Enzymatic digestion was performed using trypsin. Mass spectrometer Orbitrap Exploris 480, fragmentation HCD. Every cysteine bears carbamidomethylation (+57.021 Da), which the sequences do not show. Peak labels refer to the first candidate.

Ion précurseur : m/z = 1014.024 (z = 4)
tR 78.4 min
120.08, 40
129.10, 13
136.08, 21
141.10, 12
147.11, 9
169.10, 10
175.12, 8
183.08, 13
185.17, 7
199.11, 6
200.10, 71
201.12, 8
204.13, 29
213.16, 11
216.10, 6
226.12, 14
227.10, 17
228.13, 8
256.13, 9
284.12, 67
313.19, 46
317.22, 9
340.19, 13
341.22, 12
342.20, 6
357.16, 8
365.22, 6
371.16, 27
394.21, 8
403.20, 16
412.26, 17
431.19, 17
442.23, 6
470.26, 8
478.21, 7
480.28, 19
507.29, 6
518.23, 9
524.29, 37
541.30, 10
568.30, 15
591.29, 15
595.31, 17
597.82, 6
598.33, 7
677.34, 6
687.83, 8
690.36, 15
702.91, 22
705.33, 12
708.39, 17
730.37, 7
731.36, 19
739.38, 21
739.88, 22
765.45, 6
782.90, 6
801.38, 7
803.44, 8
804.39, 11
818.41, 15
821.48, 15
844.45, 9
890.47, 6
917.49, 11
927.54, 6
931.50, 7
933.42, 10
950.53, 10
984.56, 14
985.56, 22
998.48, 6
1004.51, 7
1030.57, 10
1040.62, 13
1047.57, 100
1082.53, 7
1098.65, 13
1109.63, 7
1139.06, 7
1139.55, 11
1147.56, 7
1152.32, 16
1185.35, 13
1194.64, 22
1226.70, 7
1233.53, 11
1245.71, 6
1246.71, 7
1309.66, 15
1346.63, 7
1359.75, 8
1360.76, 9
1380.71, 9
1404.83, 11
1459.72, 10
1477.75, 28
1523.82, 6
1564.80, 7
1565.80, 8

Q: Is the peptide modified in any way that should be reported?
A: No reportable modification.

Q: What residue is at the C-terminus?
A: Lysine [K].

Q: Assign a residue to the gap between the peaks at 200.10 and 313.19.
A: The match is leucine or isoleucine (L/I): gap 113.09, residue mass 113.08.

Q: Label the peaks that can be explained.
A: Imm-F (120.08) | y1-18 (129.10) | Imm-Y (136.08) | internal PA-28 (141.10) | y1 (147.11) | internal PA (169.10) | b2-17 (183.08) | internal LV-28 (185.17) | internal PE-28 (199.11) | b2 (200.10) | internal LS (201.12) | y2 (204.13) | internal LV (213.16) | internal PE (227.10) | internal LN (228.13) | internal SPA (256.13) | internal PAD (284.12) | b3 (313.19) | y3 (317.22) | internal PEL (340.19) | internal QLV (341.22) | internal LVE (342.20) | internal SPAD (371.16) | b4 (412.26) | internal PADF (431.19) | internal QLVE (470.26) | internal NPEH (478.21) | y4 (480.28) | y9^2+ (524.29) | b5 (541.30) | internal PELLD (568.30) | internal PEHNL (591.29) | y5 (595.31) | y10^2+ (597.82) | y10^2+ isotope (598.33) | internal PEHNLV (690.36) | y6 (708.39) | y13-18^2+ (730.37) | internal PELLDY (731.36) | y13^2+ (739.38) | y13^2+ isotope (739.88) | y14^2+ (782.90) | b7-17 (801.38) | b7 (818.41) | y7 (821.48) | b8 (933.42) | y8 (950.53) | y9 (1047.57) | b19^2+ (1082.53) | b20^2+ (1139.06) | y10 (1194.64) | b11 (1233.53) | y11 (1309.66) | b12 (1346.63) | y12 (1380.71) | b13 (1459.72) | y13 (1477.75) | y14 (1564.80) | y14 isotope (1565.80)

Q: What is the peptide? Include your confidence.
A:
1. AQLVENYDGQDILLNPEHNLVLSPADFPELLDYIGK | fairly confident

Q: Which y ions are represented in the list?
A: y1, y2, y3, y4, y5, y6, y7, y8, y9, y10, y11, y12, y13 and y14.

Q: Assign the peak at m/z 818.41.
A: The m/z 818.41 peak is b7, meaning the first 7 residues (AQLVENY), charge 1+.